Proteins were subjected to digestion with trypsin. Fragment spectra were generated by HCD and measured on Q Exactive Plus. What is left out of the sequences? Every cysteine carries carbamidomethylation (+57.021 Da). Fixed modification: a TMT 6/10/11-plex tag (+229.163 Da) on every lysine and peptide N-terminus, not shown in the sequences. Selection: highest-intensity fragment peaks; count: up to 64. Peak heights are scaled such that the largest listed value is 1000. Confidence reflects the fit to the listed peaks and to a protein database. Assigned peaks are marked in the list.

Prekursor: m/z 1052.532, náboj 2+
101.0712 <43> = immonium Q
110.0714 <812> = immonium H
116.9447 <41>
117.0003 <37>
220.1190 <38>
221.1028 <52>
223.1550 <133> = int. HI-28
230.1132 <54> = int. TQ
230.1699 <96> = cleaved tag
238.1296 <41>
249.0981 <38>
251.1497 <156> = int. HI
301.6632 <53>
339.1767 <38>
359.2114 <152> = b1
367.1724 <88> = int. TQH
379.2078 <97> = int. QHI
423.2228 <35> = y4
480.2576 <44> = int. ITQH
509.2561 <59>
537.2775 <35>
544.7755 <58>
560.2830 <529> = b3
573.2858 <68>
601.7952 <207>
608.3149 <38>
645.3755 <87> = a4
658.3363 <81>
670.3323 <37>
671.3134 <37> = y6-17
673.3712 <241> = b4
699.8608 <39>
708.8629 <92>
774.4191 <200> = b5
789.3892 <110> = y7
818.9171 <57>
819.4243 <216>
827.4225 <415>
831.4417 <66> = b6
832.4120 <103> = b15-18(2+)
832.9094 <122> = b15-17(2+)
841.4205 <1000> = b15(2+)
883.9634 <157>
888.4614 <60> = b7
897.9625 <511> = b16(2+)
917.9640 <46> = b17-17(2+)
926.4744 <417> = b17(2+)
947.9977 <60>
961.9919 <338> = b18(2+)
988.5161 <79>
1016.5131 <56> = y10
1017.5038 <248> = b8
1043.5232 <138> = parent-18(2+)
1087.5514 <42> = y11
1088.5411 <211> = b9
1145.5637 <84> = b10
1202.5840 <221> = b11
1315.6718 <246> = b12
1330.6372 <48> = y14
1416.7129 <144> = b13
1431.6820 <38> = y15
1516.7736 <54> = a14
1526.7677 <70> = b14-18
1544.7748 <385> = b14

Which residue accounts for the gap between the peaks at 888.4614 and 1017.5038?
The residue matching the gap of 129.0424 is glutamate (E), residue mass 129.0426.

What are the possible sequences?
1. ESNITGGEAGGITQHIGAY	99%

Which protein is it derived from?
Translation initiation factor IF-2 (infB, A0A6P1ZGM7), residues 499 to 517.